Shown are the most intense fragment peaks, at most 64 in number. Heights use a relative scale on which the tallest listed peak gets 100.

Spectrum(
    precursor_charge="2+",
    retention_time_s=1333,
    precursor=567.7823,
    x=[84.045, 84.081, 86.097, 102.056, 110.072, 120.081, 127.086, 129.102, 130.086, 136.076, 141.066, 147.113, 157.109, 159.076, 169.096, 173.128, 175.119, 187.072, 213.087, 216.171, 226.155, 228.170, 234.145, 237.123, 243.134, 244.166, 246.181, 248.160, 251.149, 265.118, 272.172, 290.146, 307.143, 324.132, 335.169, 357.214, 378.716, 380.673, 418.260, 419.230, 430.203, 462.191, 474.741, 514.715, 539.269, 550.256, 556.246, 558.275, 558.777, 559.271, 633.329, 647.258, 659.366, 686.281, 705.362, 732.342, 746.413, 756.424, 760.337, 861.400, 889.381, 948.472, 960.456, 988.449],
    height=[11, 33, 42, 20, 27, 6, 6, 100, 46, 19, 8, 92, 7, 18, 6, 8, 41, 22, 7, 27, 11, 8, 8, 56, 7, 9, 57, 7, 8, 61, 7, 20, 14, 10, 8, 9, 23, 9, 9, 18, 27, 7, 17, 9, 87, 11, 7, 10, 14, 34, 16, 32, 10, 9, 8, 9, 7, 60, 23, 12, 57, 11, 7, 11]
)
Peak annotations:
- 84.045: Imm-E-H2O
- 84.081: Imm-K-NH3
- 86.097: Imm-L/I
- 102.056: Imm-E
- 129.102: y1-H2O
- 130.086: y1-NH3
- 147.113: y1
- 228.170: y2-H2O
- 246.181: y2
- 324.132: b6^2
- 357.214: y3-H2O
- 380.673: b7^2
- 430.203: b4
- 558.777: precursor-H2O^2
- 559.271: precursor-NH3^2
- 647.258: b6
- 705.362: y6
- 732.342: a7
- 760.337: b7
- 889.381: b8
- 960.456: y9-H2O
- 988.449: b9
Putative peptide: RASDGC[Carbamidomethyl]LEVK
Confidence: secure, 99%
Monoisotopic mass: 1133.5499 Da; Mass error: +0.1 ppm; Share of listed intensity explained: 47%; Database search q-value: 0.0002; Order not shown by the fragments: R1-D4, G5-C6

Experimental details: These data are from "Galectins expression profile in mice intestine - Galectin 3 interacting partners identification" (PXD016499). The sample was prepared from Mus musculus. Sample conditions: strain: C57BL/6; material: jejunum enterocytes. Enzymatic digestion was performed using trypsin. Fragmentation was carried out by HCD.